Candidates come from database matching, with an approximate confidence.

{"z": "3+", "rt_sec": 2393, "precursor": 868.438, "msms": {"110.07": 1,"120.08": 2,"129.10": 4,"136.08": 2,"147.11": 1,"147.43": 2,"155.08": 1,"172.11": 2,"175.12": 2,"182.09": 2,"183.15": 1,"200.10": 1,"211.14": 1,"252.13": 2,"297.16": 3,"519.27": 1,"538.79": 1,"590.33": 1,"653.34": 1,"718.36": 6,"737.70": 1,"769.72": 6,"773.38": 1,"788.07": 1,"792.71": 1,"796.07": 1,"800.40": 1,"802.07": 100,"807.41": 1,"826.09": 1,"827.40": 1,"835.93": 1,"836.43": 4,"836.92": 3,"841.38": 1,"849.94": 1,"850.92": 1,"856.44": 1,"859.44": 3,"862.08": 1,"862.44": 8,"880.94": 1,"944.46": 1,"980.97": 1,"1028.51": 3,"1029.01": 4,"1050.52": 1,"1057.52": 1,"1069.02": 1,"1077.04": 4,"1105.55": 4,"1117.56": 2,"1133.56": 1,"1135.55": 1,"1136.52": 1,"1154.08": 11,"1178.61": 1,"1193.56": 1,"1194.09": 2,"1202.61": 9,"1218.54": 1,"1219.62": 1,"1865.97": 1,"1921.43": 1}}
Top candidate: QAPPGPPAQFQRPIC(+57.02)SASPPWASR
Reliability: probable
Other contenders: none close
Modified residues: carbamidomethylation on C15
Formula: C116H175N35O32S
Calculated mass: 2602.2863 Da
Share of listed intensity explained: 71%
Order not shown by the fragments: Q1-A2, P7-A8, Q9-A17, S18-P20, W21-S23
Annotation: 120.08 immonium F, 172.11 a2, 175.12 y1, 182.09 b2-H2O, 200.10 b2, 252.13 internal PPG, 297.16 b3, 519.27 y4, 769.72 y21+++, 800.40 y7, 802.07 y22+++, 827.40 b9-NH3, 862.44 precursor-H2O+++, 944.46 y16++, 1028.51 y18++, 1029.01 y18++ 13C, 1077.04 y19++, 1105.55 y20++, 1154.08 y21++, 1194.09 y22-NH3++, 1202.61 y22++

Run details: Experimental condition: run type: standard. Precursors were fragmented using HCD. Material: synthetic peptides.